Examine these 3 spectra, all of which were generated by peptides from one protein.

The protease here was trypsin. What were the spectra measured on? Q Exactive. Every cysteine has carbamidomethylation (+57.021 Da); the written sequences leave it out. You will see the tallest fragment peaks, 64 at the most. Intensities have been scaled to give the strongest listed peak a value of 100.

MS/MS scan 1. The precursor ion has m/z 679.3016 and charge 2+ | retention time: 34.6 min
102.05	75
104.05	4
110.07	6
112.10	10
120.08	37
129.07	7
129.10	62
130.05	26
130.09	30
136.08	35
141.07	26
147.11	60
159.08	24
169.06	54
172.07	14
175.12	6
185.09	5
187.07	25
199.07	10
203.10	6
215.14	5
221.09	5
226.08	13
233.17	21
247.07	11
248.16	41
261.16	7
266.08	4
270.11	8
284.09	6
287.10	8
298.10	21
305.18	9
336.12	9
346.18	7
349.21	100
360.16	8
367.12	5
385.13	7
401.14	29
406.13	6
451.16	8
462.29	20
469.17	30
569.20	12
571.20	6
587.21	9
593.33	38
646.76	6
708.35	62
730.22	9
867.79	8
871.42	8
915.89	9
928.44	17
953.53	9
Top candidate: EGENGYDMITTK
Match probability: 99%
Labelled peaks: y1 +K 147.11, y2 +T 248.16, y3 +T 349.21, y4 +I 462.29, y5 +M 593.33, y6 +D 708.35, y7 +Y 871.42, y8 +G 928.44, b2 +EG 187.07, y1-18 129.10, y1-17 130.09, b2-18 169.06, b3-18 298.10, b5-18 469.17, a1 102.05, a2 159.08, internal-NG 172.07, internal-TT-18 185.09, internal-TT 203.10, internal-IT 215.14, internal-GY 221.09, internal-DM 247.07, internal-GYD 336.12, internal-MIT 346.18, internal-DMI 360.16, imm(M) 104.05, imm(Y) 136.08

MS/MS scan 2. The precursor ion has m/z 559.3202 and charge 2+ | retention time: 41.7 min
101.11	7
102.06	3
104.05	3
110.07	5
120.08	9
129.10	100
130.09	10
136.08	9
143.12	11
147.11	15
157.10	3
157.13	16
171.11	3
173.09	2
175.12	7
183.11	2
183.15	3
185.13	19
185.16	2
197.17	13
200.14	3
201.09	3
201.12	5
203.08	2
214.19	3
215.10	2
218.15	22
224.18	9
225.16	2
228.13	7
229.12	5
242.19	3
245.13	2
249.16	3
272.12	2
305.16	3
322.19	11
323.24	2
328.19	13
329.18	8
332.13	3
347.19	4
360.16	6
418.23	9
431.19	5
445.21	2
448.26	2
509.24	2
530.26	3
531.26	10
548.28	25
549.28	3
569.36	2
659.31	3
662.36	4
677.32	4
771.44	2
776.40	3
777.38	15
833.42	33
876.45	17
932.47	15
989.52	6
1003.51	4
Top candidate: KLVDLMAEAK
Match probability: 99%
Labelled peaks: y1 +K 147.11, y2 +A 218.15, y3 +E 347.19, y4 +A 418.23, y6 +LM 662.36, y7 +D 777.38, y8 +V 876.45, b2 +KL 242.19, b5 +VDL 569.36, b7 +MA 771.44, y1-18 129.10, y1-17 130.09, y2-18 200.14, y2-17 201.12, y3-18 329.18, y5-18 531.26, b2-18 224.18, b2-17 225.16, b3-18 323.24, a1 101.11, a2 214.19, internal-AEA 272.12, internal-LVD 328.19, internal-MAE 332.13, internal-DLM 360.16, imm(E) 102.06, imm(M) 104.05

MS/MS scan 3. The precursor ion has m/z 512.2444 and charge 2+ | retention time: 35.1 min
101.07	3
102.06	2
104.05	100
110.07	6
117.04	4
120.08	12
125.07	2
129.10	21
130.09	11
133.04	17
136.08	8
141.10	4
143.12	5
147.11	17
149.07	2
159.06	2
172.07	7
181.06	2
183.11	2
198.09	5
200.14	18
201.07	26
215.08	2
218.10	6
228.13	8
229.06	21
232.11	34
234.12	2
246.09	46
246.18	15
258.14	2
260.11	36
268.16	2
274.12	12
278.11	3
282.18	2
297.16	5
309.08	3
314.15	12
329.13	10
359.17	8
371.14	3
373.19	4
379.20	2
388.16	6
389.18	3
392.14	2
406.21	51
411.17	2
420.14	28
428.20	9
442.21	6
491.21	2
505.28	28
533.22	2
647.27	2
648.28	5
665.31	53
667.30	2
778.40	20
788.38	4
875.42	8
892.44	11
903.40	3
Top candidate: MNICVCVK
Match probability: 99%
Labelled peaks: y1 +K 147.11, y2 +V 246.18, y3 +C 406.21, y4 +V 505.28, y5 +C 665.31, y6 +I 778.40, y7 +N 892.44, b2 +MN 246.09, b3 +I 359.17, y1-18 129.10, y1-17 130.09, y3-17 389.18, y5-17 648.28, y7-17 875.42, b2-17 229.06, a2 218.10, internal-NI-28 200.14, internal-NI 228.13, internal-CV-28 232.11, internal-CV 260.11, internal-IC 274.12, internal-ICV 373.19, internal-NIC 388.16, internal-CVC 420.14, internal-ICVC 533.22, imm(M) 104.05, imm(C(cam)) 133.04

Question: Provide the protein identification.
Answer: Electron transfer flavoproteinalpha/beta-subunit (TPE_1252, S5ZMC3, Treponema pedis).

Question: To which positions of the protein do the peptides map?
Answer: MNICVCVK (1-8), EGENGYDMITTK (164-175), KLVDLMAEAK (256-265).

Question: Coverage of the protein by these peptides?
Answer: The protein has 267 residues and they cover 30 of them (11%).